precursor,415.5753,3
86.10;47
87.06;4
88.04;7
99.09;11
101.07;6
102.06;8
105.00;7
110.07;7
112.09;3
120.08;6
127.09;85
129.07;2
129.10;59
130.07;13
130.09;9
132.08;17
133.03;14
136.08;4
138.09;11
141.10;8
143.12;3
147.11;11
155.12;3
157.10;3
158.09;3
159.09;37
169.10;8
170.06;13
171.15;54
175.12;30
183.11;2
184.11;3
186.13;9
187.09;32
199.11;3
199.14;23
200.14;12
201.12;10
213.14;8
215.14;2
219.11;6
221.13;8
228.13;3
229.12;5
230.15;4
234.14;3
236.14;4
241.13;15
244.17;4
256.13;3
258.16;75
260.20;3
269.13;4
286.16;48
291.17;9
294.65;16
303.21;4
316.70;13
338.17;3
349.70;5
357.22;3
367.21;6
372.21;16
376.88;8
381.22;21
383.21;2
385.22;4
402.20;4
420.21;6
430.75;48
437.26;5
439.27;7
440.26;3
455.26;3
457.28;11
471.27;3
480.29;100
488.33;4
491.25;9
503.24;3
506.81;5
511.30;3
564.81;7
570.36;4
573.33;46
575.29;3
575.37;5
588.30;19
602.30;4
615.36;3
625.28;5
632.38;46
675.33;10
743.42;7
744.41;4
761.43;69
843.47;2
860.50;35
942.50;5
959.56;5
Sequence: VWVVEGSK(+57.02)KR
P(correct): 85%
Other candidates: another sequence or form (prob. 15%)
Monoisotopic mass: 1243.7037 Da
Precursor error: +0.3 ppm
Matched intensity: 53%
Bonds covered: 8 of 9
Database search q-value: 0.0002
Order not fixed by the main ion series: G6-S7
Peak identities: {"y8++": 480.29, "a2": 258.16, "y6": 761.43, "int. VV-CO": 171.15, "b2": 286.16, "y7++": 430.75, "y9++": 573.33, "y5": 632.38, "immonium W": 159.09, "y7": 860.50, "y1": 175.12, "int. VV": 199.14, "y6++": 381.22, "y6-H2O++": 372.21, "y5++": 316.70, "int. VE-CO": 201.12, "immonium E": 102.06, "y6-H2O": 743.42, "y9-NH3++": 564.81, "int. VE": 229.12, "y8": 959.56, "b8": 942.50, "y2": 303.21, "y3": 488.33, "b3": 385.22, "immonium R-NH3": 112.09, "y5-NH3": 615.36, "y1-NH3": 158.09, "y7-NH3": 843.47}

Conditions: Conditions of this sample: method: data-dependent acquisition. The peptides come from proteins digested with trypsin. MS/MS fragmentation: HCD.